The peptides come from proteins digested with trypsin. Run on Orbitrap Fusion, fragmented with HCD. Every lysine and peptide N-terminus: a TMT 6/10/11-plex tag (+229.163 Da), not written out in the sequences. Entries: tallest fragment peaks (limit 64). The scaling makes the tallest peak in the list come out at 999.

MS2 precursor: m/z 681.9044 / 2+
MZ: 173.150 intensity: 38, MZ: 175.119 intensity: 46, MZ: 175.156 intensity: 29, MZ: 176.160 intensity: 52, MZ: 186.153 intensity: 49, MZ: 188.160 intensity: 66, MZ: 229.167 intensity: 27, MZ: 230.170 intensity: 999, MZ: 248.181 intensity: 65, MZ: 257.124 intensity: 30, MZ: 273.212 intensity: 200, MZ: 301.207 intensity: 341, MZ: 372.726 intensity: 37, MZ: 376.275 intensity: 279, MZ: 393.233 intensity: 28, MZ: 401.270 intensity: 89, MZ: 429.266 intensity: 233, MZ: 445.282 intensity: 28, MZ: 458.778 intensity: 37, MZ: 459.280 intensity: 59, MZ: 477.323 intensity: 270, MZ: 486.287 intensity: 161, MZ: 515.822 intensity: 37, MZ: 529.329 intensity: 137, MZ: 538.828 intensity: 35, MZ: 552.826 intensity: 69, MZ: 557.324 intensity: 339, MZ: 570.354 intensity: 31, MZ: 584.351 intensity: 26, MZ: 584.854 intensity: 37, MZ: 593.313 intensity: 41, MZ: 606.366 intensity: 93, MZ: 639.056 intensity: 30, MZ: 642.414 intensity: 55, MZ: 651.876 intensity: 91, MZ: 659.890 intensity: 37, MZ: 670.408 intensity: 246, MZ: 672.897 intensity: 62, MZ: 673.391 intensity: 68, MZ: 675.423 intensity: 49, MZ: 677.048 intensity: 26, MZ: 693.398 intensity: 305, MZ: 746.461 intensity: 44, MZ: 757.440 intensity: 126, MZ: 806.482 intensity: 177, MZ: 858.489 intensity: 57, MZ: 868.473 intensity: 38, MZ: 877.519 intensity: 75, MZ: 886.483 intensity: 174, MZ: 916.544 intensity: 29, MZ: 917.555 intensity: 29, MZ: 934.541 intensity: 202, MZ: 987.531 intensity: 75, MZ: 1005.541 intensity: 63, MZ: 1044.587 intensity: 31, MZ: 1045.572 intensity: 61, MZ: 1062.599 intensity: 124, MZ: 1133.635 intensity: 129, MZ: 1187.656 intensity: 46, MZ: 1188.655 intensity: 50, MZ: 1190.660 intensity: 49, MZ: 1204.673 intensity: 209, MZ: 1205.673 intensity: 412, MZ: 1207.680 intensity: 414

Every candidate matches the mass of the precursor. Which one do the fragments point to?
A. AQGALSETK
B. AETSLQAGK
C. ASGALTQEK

A. Compare the matched b and y ions: 16 for A, 4 for B and 5 for C.

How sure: 0.99
Ion assignments:
whole tag 230.170
b1 301.207
b4 557.324
y4 693.398
y1 376.275
y2 477.323
b5 670.408
b2 429.266
y7 934.541
a1 273.212
y5 806.482
b7 886.483
b3 486.287
a4 529.329
b6 757.440
y8 1062.599
y3 606.366
a2 401.270
y6 877.519
b8 987.531
prec-17(2+) 673.391
prec-18(2+) 672.897
y8-17 1045.572
a7 858.489
a5 642.414
b7-18 868.473
y8-18 1044.587
QGA internal 257.124